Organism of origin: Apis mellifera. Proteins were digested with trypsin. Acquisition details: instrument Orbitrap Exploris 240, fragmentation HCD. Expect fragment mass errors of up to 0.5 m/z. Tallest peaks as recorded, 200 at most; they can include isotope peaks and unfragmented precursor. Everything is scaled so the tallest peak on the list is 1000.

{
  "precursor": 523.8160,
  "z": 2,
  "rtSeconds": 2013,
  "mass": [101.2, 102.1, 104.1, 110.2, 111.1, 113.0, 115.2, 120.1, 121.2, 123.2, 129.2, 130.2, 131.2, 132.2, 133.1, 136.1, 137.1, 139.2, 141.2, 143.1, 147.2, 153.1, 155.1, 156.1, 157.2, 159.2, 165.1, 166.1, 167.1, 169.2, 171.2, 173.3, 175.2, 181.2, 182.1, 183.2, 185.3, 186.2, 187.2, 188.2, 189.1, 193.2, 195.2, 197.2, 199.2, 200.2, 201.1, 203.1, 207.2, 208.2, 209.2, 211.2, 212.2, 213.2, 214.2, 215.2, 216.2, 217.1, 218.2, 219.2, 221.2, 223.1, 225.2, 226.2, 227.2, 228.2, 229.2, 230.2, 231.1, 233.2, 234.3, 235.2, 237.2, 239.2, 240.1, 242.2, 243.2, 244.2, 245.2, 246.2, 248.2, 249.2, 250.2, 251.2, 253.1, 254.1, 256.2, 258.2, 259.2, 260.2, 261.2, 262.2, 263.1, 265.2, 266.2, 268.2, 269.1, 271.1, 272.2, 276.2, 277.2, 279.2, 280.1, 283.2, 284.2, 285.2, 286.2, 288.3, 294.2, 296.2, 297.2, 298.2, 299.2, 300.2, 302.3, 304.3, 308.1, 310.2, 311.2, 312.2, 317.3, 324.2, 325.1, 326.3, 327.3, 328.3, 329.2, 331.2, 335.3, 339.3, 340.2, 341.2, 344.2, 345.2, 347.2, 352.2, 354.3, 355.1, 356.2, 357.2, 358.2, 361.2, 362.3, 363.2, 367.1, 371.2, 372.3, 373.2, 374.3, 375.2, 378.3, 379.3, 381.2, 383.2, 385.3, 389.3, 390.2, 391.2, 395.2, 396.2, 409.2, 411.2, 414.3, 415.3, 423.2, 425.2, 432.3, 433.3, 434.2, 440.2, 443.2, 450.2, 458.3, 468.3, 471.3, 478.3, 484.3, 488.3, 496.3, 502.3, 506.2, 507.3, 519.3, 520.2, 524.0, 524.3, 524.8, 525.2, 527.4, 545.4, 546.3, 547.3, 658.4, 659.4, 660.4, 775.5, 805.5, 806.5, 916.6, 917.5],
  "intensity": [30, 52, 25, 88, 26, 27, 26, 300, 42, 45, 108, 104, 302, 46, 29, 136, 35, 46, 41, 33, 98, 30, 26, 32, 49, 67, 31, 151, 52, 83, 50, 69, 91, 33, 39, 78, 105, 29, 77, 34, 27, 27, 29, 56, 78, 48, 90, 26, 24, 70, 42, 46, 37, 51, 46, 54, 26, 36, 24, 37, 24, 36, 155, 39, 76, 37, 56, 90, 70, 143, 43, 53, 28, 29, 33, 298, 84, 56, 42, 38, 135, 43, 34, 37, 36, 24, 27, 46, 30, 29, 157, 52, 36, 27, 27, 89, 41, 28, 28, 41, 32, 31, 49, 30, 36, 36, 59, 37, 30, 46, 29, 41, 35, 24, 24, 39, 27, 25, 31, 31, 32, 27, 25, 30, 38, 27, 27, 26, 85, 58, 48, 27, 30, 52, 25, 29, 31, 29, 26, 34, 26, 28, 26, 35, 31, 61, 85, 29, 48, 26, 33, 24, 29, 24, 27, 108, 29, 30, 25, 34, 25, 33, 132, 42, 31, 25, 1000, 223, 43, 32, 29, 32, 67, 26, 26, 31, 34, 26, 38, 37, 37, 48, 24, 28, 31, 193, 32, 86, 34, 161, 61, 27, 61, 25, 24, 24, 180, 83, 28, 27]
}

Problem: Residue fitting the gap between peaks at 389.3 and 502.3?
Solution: Measured gap 113.0 versus residue mass 113.1: a match to leucine or isoleucine (L/I).

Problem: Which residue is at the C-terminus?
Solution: It is lysine (K).

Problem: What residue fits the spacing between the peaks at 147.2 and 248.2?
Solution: The gap comes to 101.0. The residue that fits is threonine (T), residue mass 101.0.

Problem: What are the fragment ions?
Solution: {"147.2": "y1", "248.2": "y2", "335.3": "y3", "432.3": "y4", "545.4": "y5", "805.5": "y7", "242.2": "b2", "389.3": "b3", "502.3": "b4", "129.2": "y1-H2O", "230.2": "y2-H2O", "414.3": "y4-H2O", "225.2": "b2-NH3", "371.2": "b3-H2O", "372.3": "b3-NH3", "120.1": "imm(F)", "373.2": "b3-NH3 M+1", "390.2": "b3 M+1", "433.3": "y4 M+1", "546.3": "y5 M+1", "806.5": "y7 M+1"}

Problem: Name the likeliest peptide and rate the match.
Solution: IQFIIPSTK
Confidence: very high
Other candidates: nothing close

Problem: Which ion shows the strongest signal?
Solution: m/z: 432.3 | Ion: y4 | Description: the last 4 residues (PSTK), charge 1+

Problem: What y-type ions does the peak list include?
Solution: y1, y2, y3, y4, y5 and y7.

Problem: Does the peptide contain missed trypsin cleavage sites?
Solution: None were missed.